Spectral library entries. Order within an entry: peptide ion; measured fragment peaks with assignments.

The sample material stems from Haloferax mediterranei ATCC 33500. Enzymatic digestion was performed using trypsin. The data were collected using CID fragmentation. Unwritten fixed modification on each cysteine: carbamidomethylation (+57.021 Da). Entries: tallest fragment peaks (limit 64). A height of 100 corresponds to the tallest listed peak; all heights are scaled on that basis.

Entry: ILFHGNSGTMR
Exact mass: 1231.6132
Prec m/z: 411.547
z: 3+
# peak_mz	Height %	assignment
60.043	3
69.069	9
70.066	3
72.080	6
74.059	2	T immonium
84.043	3
86.096	100	L/I immonium
110.071	14	H immonium
112.087	2	R-NH3 immonium
113.067	3
120.080	5	F immonium
129.100	4
145.058	4
151.731	3
173.127	3
175.119	11	y1
185.098	2
195.083	3
199.180	21	a2
207.610	3
227.173	10	b2
233.161	4
257.139	2	internal-FH-CO
285.132	13	internal-FH
292.793	2
306.159	4	y2
308.134	2
335.136	2
342.157	3	internal-FHG
353.179	2
368.112	3
371.286	2
375.225	3
391.115	2
393.834	2
396.809	2
397.173	3
404.879	2
405.540	2	precursor-H2O^3
405.875	6	precursor-NH3^3
406.949	7
421.682	2	y8-NH3^2
422.101	3
430.197	27	y8^2
458.106	3
458.716	3
464.225	7	y4
467.760	2
483.305	3
486.208	4
486.710	5
494.722	5	y9-H2O^2
495.214	3	y9-NH3^2
495.713	5
500.274	4
503.731	55	y9^2
525.235	2
531.758	2
543.249	3
551.266	12	y5
552.261	15
560.272	52	y10^2
617.329	5
722.323	13	y7
END
Reliability: firm, 99%

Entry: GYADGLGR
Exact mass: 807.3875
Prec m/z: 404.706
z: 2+
# peak_mz	Height %	assignment
70.064	10
84.043	10
86.096	22	L/I immonium
99.091	4
112.087	8	R-NH3 immonium
120.080	44
129.099	3
136.076	18	Y immonium
143.117	3
185.165	6
187.068	3
193.097	100	a2
194.211	3
221.092	47	b2
221.313	3
221.961	3
222.726	3
235.105	5	internal-YA
240.173	5
244.089	4	internal-ADG
262.120	9
268.171	8
288.199	9
292.128	11	b3
294.652	8	y6^2
305.130	7
305.156	8
323.156	7
324.209	3
336.910	4
343.159	6	internal-DGLG
345.221	8	y3
349.176	3
374.712	3
378.695	9
382.112	5
382.725	26
386.712	5
387.184	4
395.134	21
395.694	18	precursor-H2O^2
396.202	15
398.838	11
402.240	9	y4
407.160	4	b4
432.145	7
458.198	3
459.301	8
478.150	7
503.324	11
512.296	4
514.393	3
517.267	21	y5
546.333	4
547.338	4
548.346	9
574.074	6
588.305	41	y6
590.303	3
643.343	3
648.299	8
660.378	22
661.370	7
1025.287	3
END
Reliability: good, 90%